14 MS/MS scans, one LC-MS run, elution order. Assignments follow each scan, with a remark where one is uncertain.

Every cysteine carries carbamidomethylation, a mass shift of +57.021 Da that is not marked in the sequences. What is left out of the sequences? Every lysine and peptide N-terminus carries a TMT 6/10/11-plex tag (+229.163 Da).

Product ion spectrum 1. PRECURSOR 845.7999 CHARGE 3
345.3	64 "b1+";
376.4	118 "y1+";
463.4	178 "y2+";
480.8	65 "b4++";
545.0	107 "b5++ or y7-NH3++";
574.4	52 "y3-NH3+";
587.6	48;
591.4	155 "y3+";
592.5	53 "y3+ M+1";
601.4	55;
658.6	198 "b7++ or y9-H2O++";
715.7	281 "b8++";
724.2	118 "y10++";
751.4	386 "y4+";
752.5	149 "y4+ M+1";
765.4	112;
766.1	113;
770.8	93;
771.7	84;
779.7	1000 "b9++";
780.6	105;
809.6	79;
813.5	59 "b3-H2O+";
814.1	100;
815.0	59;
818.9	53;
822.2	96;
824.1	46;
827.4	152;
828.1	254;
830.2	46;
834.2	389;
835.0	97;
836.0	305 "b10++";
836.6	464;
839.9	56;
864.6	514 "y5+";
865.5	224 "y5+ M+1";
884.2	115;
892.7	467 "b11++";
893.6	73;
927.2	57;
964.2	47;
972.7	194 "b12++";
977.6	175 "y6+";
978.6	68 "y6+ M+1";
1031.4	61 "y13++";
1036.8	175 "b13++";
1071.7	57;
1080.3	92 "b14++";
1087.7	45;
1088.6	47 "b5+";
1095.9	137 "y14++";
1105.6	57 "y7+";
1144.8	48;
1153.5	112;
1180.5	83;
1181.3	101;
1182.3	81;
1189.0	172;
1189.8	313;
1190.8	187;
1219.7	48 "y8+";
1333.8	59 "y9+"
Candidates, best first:
#1 DEKEQLNNQILCQSK as its M+1 isotope - 99%
Formula: C99[13C]12H187N26[15N]3O35S | Calculated mass: 2533.3779 Da | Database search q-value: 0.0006 | Protein match: Unconventional myosin-Vb (MYO5B, Q9ULV0) | Residues: 1029-1043 | Measured neutral mass: 2534.378 Da (M+1 peak)

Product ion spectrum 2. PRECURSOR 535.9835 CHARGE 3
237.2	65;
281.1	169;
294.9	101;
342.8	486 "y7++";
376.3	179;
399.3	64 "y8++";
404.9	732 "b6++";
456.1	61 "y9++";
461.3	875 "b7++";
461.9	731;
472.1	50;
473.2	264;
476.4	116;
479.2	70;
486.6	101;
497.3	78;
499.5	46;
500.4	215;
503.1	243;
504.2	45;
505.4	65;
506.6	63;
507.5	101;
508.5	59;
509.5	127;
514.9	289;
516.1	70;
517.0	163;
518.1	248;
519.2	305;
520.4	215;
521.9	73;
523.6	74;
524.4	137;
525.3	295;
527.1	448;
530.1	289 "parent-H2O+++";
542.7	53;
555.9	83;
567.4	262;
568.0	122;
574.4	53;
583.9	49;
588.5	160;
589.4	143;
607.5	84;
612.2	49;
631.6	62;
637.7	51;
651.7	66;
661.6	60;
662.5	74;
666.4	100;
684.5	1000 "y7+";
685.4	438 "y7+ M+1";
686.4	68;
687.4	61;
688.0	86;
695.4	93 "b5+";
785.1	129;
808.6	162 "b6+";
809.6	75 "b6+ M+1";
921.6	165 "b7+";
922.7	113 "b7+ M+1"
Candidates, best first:
#1 APAPELLPANVAGR as its M+1 isotope - 80%
Measured neutral mass: 1604.929 Da (M+1 peak)

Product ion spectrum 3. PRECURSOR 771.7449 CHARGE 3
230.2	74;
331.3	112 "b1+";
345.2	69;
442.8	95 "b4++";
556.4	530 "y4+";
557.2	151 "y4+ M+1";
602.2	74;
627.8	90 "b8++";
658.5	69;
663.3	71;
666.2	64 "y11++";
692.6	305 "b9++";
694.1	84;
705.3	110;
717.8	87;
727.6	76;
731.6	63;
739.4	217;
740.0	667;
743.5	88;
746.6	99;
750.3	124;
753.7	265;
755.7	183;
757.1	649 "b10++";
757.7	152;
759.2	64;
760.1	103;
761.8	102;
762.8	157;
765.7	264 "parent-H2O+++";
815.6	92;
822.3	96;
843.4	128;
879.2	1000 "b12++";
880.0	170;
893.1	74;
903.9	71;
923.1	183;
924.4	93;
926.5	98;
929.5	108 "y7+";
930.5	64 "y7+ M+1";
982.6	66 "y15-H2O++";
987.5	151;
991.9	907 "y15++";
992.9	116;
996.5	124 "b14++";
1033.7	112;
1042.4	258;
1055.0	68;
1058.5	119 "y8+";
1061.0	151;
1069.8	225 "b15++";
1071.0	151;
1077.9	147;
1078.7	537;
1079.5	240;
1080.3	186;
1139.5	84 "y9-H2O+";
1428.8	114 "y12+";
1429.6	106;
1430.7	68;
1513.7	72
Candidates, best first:
#1 TPVKPSSVEEEDSFFR as its M+1 isotope - 99%
Formula: C98[13C]8H164N22[15N]2O33 | Calculated mass: 2311.2102 Da | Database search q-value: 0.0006 | Protein match: AF4/FMR2 family member 4 (AFF4, Q9UHB7) | Residues: 674-689 | Measured neutral mass: 2312.213 Da (M+1 peak)

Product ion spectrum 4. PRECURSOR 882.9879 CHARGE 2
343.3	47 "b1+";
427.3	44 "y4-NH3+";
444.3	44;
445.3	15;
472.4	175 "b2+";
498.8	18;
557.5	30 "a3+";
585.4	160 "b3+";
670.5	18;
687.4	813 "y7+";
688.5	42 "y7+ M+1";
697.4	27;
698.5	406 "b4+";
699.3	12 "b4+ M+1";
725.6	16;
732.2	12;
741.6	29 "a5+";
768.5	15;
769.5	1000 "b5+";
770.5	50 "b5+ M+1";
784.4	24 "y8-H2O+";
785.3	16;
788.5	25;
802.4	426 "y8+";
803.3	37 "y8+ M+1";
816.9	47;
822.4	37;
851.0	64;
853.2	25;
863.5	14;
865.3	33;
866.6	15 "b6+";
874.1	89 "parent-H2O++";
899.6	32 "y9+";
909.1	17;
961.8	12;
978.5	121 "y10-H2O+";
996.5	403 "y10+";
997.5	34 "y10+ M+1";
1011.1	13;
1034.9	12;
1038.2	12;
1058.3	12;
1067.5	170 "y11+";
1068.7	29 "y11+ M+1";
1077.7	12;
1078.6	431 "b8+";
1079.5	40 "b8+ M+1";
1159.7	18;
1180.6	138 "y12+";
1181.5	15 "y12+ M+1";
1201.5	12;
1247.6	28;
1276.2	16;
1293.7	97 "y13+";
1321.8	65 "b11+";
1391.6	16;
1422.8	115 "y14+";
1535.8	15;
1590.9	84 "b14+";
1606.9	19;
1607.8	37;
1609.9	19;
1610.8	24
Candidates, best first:
#1 IEILAPPN(+0.98)GSVPGDR - 98%
Formula: C75[13C]4H130N19[15N]O25 | Calculated mass: 1763.9621 Da | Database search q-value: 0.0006 | Protein match: Aminoacyl tRNA synthase complex-interacting multifunctional protein 1 (AIMP1, Q12904) | Residues: 236-250 | Measured neutral mass: 1763.961 Da

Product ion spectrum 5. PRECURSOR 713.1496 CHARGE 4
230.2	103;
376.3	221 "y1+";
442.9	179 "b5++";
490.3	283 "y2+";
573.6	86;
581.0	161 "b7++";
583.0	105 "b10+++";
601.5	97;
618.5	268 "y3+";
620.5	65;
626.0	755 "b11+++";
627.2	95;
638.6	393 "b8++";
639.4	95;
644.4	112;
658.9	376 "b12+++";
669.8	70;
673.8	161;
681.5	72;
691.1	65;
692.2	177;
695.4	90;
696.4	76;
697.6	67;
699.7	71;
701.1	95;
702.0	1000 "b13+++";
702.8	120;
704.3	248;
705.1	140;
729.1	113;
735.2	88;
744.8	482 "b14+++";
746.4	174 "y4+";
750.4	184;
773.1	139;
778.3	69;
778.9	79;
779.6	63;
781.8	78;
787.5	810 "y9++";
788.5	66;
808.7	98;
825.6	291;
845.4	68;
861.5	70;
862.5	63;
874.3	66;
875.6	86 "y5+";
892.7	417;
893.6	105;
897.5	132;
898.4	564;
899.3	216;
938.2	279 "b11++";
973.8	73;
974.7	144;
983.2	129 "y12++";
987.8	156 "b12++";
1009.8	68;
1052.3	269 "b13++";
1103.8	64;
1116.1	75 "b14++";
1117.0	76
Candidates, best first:
#1 RLQQEFEDKLEVEQQNK as its M+1 isotope - 99%
Formula: C116[13C]12H209N30[15N]3O39 | Calculated mass: 2847.5699 Da | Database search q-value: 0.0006 | Protein match: Unconventional myosin-XVIIIa (MYO18A, Q92614) | Residues: 1388-1404 | Measured neutral mass: 2848.569 Da (M+1 peak)

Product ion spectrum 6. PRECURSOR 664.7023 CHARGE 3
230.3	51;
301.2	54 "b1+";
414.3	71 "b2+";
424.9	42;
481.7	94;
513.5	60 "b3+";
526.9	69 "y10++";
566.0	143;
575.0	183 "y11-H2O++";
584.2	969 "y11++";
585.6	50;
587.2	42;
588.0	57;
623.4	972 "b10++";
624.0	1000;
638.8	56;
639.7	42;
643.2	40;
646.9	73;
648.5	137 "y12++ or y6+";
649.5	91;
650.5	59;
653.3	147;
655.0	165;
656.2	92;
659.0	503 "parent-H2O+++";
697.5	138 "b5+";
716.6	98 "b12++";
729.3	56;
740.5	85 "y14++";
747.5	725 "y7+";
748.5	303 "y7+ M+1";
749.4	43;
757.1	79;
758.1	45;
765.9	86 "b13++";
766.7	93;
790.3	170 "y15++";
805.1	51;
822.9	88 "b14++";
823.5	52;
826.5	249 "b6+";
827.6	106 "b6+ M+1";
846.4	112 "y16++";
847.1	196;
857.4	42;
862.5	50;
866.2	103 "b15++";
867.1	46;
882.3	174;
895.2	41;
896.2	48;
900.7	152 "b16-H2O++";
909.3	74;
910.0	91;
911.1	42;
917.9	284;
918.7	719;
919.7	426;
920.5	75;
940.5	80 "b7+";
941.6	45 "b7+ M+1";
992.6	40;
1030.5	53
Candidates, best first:
#1 AIVAIENPADVSVISSR + a sodium ion in place of a proton (+21.982 Da) (site open) - 90%
Measured neutral mass: 1991.085 Da

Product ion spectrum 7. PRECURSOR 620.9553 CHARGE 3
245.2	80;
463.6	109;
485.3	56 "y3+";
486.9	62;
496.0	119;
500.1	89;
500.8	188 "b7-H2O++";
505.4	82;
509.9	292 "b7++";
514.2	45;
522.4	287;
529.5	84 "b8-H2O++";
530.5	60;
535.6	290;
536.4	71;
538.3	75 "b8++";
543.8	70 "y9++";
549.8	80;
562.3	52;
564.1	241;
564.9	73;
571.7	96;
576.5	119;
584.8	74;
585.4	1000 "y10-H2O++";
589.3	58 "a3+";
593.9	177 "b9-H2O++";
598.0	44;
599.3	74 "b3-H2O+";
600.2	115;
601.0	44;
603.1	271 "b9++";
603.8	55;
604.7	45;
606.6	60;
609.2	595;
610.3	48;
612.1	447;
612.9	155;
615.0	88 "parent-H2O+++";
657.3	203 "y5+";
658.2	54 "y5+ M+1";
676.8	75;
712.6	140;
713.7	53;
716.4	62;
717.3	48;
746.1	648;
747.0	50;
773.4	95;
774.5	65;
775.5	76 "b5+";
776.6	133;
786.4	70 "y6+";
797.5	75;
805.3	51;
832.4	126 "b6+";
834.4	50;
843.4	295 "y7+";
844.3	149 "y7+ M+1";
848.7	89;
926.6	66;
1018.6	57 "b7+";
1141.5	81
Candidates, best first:
#1 NSWGTGWGEN(+0.98)GYFR - 95%
Formula: C82[13C]4H114N21[15N]O25 | Calculated mass: 1859.8430 Da | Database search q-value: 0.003 | Protein match: Dipeptidyl peptidase 1 (CTSC, P53634) | Residues: 427-440 | Measured neutral mass: 1859.844 Da

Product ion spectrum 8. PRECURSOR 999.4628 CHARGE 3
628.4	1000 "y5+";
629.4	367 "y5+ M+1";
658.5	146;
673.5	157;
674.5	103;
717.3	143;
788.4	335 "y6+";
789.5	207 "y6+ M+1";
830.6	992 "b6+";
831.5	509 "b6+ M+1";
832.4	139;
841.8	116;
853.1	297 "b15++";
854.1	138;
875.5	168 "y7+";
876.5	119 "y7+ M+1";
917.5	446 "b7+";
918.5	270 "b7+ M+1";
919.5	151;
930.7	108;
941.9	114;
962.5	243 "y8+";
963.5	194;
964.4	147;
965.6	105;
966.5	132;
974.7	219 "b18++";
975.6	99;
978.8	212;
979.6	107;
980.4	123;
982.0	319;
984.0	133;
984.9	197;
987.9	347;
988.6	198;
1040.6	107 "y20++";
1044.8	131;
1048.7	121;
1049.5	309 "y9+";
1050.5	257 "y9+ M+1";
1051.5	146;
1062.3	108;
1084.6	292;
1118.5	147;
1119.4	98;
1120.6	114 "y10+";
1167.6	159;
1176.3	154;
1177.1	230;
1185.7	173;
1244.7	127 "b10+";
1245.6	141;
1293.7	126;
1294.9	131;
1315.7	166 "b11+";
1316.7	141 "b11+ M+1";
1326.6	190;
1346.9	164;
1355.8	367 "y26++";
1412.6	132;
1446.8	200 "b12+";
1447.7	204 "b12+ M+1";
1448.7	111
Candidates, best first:
#1 GMEGLISPTEAMGNSN(+0.98)GASSSCPGWLR - 80%
#2 GMEGLISPTEAMGN(+0.98)SNGASSSCPGWLR - 10%
The fragments leave the site open.
Protein match: Serine/threonine-protein kinase Nek9 (NEK9, Q8TD19) | Residues: 787-813 | Measured neutral mass: 2995.367 Da

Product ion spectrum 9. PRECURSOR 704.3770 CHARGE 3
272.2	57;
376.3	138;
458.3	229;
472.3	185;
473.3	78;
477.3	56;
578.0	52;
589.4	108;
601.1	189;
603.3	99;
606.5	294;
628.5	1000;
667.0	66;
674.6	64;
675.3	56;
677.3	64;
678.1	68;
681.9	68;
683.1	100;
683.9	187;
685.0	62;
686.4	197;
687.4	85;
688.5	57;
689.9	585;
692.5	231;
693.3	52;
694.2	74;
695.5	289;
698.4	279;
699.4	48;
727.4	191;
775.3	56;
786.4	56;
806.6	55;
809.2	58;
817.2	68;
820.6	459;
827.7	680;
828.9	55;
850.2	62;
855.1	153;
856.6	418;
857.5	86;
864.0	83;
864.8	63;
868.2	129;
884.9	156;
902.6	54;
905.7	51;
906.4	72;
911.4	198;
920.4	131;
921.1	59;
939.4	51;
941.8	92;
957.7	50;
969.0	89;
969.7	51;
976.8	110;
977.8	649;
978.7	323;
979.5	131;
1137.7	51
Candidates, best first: unassigned
Measured neutral mass: 2110.109 Da

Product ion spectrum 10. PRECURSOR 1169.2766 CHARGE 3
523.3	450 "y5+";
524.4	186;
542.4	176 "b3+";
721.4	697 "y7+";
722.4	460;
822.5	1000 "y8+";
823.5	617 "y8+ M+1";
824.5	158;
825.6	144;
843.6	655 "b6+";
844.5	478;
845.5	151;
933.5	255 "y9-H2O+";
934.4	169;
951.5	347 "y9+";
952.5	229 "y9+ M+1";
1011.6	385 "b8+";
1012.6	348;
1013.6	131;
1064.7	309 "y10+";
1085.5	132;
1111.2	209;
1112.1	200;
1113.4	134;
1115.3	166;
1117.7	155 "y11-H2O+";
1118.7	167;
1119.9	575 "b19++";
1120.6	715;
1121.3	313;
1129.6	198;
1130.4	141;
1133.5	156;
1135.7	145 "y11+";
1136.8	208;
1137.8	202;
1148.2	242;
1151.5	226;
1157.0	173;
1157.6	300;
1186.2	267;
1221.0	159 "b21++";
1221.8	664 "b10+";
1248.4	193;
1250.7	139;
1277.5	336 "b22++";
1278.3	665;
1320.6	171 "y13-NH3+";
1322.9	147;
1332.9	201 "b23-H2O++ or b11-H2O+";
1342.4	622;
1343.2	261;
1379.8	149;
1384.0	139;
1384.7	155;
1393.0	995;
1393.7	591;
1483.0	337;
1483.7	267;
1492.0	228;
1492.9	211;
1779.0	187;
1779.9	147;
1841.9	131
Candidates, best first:
#1 QLASTLPAPLENAELCTQAMALETPTPGPPR as its M+2 isotope - 65%
#2 QLASTLPAPLEN(+0.98)AELCTQAMALETPTPGPPR as its M+1 isotope - 20%
The 1 Da shift has two readings: isotope or deamidation.
Protein match: Ras and Rab interactor 3 (RIN3, Q8TB24) | Residues: 469-499 | Measured neutral mass: 3504.808 Da (M+2 peak)

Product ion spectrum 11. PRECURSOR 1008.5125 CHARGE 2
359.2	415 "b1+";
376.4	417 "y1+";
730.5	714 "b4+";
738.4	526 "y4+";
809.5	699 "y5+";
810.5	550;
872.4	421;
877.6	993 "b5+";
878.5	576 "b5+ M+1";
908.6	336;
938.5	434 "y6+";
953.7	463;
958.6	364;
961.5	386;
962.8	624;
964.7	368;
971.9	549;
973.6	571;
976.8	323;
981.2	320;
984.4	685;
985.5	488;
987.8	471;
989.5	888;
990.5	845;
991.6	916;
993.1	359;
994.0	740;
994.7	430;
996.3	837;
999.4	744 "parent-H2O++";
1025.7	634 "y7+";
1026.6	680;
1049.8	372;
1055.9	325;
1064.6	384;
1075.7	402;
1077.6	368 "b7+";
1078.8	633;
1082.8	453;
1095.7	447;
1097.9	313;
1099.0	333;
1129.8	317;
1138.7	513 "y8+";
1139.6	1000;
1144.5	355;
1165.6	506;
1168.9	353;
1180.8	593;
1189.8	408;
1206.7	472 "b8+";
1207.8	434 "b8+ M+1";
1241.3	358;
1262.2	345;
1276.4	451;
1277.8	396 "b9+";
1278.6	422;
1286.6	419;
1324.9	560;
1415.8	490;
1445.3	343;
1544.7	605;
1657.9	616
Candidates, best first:
#1 EIEEFLSEAACMK as its M+1 isotope - 99%
Formula: C82[13C]8H145N17[15N]2O28S2 | Calculated mass: 2014.0157 Da | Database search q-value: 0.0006 | Protein match: Tyrosine-protein kinase Mer (MERTK, Q12866) | Residues: 630-642 | Measured neutral mass: 2015.010 Da (M+1 peak)

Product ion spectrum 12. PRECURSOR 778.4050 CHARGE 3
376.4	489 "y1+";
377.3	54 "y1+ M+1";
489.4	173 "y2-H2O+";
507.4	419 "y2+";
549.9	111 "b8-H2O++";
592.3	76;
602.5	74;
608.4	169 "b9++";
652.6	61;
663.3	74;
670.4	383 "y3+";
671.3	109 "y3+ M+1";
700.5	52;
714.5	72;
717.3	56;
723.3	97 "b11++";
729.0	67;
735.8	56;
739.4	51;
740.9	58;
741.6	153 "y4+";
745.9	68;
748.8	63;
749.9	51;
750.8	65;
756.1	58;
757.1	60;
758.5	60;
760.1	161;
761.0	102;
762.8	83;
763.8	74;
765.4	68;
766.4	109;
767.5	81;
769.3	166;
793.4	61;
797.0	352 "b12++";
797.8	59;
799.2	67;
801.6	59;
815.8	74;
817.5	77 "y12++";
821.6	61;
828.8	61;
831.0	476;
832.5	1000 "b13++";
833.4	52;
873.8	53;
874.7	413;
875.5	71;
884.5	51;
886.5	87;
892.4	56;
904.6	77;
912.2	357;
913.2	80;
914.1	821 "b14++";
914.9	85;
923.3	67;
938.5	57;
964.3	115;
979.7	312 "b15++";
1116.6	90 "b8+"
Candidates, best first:
#1 LEDLSESIVN(+0.98)DFAYMK - 85%
Formula: C99[13C]8H167N19[15N]2O34S | Calculated mass: 2332.1914 Da | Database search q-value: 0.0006 | Protein match: Transmembrane emp24 domain-containing protein 10 (TMED10, P49755) | Residues: 154-169 | Measured neutral mass: 2332.193 Da

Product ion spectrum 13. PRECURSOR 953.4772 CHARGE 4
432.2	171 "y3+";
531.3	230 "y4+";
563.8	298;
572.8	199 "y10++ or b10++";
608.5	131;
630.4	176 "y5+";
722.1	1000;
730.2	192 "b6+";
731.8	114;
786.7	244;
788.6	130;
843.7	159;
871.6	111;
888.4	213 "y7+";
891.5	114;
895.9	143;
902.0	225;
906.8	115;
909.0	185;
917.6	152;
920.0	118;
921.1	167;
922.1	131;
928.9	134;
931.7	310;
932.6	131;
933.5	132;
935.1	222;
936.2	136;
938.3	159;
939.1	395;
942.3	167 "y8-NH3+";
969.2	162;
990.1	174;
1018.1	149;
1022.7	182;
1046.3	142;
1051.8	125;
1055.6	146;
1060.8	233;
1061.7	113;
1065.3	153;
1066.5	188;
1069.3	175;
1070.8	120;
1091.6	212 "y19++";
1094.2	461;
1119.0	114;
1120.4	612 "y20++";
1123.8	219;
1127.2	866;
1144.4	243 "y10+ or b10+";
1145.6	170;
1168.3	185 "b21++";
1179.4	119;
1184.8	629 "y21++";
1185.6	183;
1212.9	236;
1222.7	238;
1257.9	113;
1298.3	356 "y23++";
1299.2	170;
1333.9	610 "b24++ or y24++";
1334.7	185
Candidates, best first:
#1 ASGATILSTLANLEGEETFEAAM(+15.99)LGQAEEVVQER as its M+1 isotope - 75%
#2 ASGATILSTLAN(+0.98)LEGEETFEAAM(+15.99)LGQAEEVVQER - 5%
The 1 Da shift has two readings: isotope or deamidation.
Protein match: T-complex protein 1 subunit alpha (TCP1, P17987) | Residues: 322-355 | Measured neutral mass: 3809.880 Da (M+1 peak)

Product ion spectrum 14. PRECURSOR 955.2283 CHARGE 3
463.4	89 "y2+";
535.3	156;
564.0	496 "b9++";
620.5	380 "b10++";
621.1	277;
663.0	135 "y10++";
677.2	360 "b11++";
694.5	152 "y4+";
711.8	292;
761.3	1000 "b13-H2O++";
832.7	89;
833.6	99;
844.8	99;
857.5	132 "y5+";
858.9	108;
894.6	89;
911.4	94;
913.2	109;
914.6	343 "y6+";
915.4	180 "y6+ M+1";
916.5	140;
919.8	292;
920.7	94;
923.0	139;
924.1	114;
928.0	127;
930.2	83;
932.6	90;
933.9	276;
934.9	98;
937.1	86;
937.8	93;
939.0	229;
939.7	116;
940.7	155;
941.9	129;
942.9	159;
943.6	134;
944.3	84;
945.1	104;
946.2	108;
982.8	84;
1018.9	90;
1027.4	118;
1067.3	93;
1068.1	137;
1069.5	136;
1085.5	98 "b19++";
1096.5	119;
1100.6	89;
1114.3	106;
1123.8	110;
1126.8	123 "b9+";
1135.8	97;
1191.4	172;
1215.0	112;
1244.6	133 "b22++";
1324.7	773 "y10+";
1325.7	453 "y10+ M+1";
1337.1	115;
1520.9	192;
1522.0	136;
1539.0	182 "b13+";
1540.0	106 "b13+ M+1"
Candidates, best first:
#1 IVTVNSILGIISVPLSIGYCASK as its M+1 isotope - 90%
Formula: C125[13C]8H226N28[15N]2O36S | Calculated mass: 2861.6706 Da | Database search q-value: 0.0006 | Protein match: Dehydrogenase/reductase SDR family member 7 (DHRS7, Q9Y394) | Residues: 185-207 | Measured neutral mass: 2862.663 Da (M+1 peak)

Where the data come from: The sample under study is from Homo sapiens. Digestion: trypsin. Fragmentation by CID; spectra measured on Orbitrap Fusion Lumos. Fragments were measured at unit resolution, so match them within 0.5 m/z.